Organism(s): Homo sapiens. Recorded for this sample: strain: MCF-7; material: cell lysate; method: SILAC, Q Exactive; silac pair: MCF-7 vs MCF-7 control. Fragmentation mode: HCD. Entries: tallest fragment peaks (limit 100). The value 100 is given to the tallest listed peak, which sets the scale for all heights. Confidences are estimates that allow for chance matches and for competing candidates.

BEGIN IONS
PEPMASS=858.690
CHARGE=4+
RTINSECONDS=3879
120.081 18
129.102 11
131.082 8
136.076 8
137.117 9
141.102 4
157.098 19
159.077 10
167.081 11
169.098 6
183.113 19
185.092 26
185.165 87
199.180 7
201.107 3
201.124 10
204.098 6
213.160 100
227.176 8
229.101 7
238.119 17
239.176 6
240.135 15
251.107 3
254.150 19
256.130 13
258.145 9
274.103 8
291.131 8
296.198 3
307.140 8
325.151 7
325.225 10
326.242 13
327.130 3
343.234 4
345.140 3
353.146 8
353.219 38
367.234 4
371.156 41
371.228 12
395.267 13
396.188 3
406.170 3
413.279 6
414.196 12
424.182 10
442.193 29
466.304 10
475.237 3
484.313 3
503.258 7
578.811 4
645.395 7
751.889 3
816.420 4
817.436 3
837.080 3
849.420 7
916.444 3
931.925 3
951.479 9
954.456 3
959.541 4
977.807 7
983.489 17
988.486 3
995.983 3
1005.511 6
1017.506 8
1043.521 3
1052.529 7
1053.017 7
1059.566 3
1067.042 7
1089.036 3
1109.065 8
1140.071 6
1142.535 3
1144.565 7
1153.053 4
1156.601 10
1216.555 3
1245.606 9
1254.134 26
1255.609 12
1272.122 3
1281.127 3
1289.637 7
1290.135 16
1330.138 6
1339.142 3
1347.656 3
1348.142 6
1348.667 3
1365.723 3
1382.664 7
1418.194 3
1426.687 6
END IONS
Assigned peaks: 204.098 is y2, 291.131 is y3, 645.395 is y6, 959.541 is y9, 1365.723 is y12, 816.420 is y14^2, 951.479 is y17^2, 1140.071 is y20^2, 1254.134 is y22^2, 1289.637 is y23^2, 1382.664 is y25^2, 983.489 is y27^3, 213.160 is b2, 326.242 is b3, 413.279 is b4, 484.313 is b5, 274.103 is y3-17, 371.228 is y7-17^2, 1245.606 is y22-17^2, 1281.127 is y23-17^2, 395.267 is b4-18, 466.304 is b5-18, 1089.036 is b21-18^2, 185.165 is a2, 238.119 is SAP-18 internal, 256.130 is SAP internal, 345.140 is SADA internal, 371.156 is PSAD internal, 442.193 is PSADA internal, 475.237 is PMFV internal, 120.081 is immonium F, 136.076 is immonium Y, 1290.135 is y23^2 13C
Candidate peptides:
1. VIISAPSADAPMFVMGVNHEKYDNSLKIISNA 0.90
Protein: Glyceraldehyde-3-phosphate dehydrogenase (GAPDH, P04406)
Location: 119-150
Precursor neutral mass: 3430.731 Da
Order not shown by the fragments: V1-I2, P6-S7, A8-D9, P11-M12, F13-M15, G16-N18, H19-E20, K21-D23, N24-L26, K27-I29, N31-A32